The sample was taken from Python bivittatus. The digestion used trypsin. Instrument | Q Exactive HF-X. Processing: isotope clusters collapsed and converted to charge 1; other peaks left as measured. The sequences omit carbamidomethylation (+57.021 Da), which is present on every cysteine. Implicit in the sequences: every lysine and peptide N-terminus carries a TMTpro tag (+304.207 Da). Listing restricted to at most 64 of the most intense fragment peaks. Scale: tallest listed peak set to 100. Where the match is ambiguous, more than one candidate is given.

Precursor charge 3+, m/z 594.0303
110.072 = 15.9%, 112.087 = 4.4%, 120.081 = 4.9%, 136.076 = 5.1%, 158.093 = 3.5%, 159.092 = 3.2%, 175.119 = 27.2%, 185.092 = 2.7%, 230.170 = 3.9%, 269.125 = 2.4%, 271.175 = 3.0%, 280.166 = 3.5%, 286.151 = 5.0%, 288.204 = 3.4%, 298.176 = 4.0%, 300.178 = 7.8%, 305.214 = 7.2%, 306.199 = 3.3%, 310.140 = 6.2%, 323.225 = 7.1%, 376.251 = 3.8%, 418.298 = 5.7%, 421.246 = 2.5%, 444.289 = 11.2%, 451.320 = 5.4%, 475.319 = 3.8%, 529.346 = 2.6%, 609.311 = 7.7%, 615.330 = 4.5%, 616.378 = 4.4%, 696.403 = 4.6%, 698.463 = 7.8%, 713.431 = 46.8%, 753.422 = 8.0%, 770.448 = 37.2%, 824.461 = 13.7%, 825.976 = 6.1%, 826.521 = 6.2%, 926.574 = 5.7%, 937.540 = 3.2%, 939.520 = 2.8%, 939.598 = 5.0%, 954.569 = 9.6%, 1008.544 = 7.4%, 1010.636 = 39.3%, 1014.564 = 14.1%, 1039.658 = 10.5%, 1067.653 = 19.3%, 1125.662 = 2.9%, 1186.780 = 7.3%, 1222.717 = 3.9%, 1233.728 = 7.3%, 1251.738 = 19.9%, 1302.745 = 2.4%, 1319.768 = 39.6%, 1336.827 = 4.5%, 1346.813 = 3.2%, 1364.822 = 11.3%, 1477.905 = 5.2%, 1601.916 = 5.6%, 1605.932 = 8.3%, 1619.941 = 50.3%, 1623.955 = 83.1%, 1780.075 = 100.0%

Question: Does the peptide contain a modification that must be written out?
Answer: Modifications to report: none.

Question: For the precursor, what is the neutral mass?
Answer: M = (m/z − 1.00728) × 3 = 1779.069 Da.

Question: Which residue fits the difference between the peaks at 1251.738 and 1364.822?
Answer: Measured gap 113.084 versus residue mass 113.084: a match to leucine or isoleucine (L/I).

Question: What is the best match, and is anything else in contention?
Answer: RPPDALLPSLLQR
Confidence: high, 99%

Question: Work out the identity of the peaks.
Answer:
* 1780.08 = prec
* 713.43 = y(6)
* 1319.77 = y(12)
* 1010.64 = y(9)
* 770.45 = b(4)
* 175.12 = y(1)
* 1251.74 = b(9)
* 1067.65 = b(7)
* 824.46 = b(5)-NH3
* 1364.82 = b(10)
* 1039.66 = a(7)
* 954.57 = b(6)
* 753.42 = b(4)-NH3
* 300.18 = y(5)-NH3²⁺
* 1233.73 = b(9)-H2O
* 305.21 = tag ion
* 826.52 = y(7)
* 310.14 = int. PPD
* 926.57 = a(6)
* 1477.91 = b(11)
* 939.60 = y(8)
* 286.15 = y(2)-NH3
* 696.40 = y(6)-NH3
* 1336.83 = a(10)
* 112.09 = R-NH3 immonium
* 616.38 = y(5)
* 298.18 = int. LPS
* 1222.72 = y(11)
* 158.09 = y(1)-NH3
* 280.17 = int. LPS-H2O
* 1346.81 = b(10)-H2O
* 937.54 = b(6)-NH3
* 271.18 = b(2)-NH3²⁺
* 1125.66 = y(10)
* 185.09 = int. PS
* 529.35 = y(4)
* 421.25 = b(5)²⁺
* 1302.75 = y(12)-NH3

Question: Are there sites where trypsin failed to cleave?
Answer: No missed sites.